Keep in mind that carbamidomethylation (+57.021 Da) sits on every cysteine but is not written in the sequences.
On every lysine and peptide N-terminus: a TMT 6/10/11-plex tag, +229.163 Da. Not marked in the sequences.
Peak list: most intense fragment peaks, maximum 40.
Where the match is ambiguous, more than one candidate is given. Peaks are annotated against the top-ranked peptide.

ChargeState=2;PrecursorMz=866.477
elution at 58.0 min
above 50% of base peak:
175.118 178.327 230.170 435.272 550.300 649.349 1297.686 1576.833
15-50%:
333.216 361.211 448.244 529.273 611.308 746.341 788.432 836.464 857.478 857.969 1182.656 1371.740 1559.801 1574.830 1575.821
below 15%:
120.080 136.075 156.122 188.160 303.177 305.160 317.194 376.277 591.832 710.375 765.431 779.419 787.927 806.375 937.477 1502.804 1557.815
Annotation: 175.12 y1 +R | 435.27 y3 +IF | 550.30 y4 +D | 1371.74 y9 | 361.21 b1 +M | 448.24 b2 +S | 611.31 b3 +Y | 710.38 b4 +V | 1182.66 b6 +KD | 591.83 b6 2+ | 1297.69 b7 +D | 649.35 b7 2+ | 1557.82 b9 +IF | 779.42 b9 2+ | 305.16 y2-NH3 | 333.22 a1 | 857.48 p-H2O 2+ | 857.97 p-NH3 2+ | 120.08 immonium F | 136.08 immonium Y | 230.17 tag ion
Assignment: MSYVKDDIFR, probability 0.99
Modifications: only the fixed ones; Bond coverage: 7 of 9; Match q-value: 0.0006; Source protein: Sequestosome-1 (SQSTM1, Q13501); Protein positions: 87-96; Precursor neutral mass: 1730.939 Da; Peptide ends: one end was not made by the enzyme; Residues whose order the peaks leave open: K5-D6, I8-F9

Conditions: Source organism: Homo sapiens. Conditions of this sample: material: cultured cells. The digestion used trypsin. Instrument: Orbitrap Fusion Lumos; fragmentation: HCD.